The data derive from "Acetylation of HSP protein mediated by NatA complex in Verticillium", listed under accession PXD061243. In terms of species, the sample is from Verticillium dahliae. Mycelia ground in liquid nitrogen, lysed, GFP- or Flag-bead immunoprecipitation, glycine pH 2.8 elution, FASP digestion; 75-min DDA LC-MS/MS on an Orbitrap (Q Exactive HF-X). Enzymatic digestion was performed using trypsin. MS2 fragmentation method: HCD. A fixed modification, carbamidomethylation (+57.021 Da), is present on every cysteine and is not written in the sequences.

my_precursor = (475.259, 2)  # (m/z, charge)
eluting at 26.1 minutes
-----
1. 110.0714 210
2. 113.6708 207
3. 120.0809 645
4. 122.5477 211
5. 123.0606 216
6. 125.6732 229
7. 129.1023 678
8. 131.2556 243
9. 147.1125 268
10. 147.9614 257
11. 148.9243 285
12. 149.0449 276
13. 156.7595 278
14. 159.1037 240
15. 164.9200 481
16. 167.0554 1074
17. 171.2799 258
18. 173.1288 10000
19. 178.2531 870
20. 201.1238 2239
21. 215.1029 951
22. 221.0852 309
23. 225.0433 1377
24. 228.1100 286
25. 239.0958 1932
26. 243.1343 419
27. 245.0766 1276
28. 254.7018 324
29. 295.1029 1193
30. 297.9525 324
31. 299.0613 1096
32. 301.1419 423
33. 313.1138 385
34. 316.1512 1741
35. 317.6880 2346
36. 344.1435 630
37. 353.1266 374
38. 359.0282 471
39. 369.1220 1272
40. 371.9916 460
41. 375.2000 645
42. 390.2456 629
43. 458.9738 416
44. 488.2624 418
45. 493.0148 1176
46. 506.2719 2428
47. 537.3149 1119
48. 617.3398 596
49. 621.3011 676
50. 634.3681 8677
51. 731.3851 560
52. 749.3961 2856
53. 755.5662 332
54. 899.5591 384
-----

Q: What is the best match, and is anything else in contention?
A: TVDPFSRK
Probability: 0.95
Other contenders: none

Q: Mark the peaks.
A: 147.1125 (y1 +K), 390.2456 (y3 +SR), 537.3149 (y4 +F), 634.3681 (y5 +P), 317.6880 (y5 2+), 749.3961 (y6 +D), 375.2000 (y6 2+), 201.1238 (b2 +TV), 316.1512 (b3 +D), 129.1023 (y1-H2O), 617.3398 (y5-NH3), 731.3851 (y6-H2O), 173.1288 (a2), 215.1029 (int(VD)), 488.2624 (int(PFSR)), 120.0809 (imm F)

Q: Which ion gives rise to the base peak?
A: The signal at m/z 173.1288 is annotated a2: the first 2 residues (TV), charge 1+, minus CO.

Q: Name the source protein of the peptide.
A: Small ribosomal subunit protein eS1 (RPS1, A0A2J8EEL9), residues 20 to 27.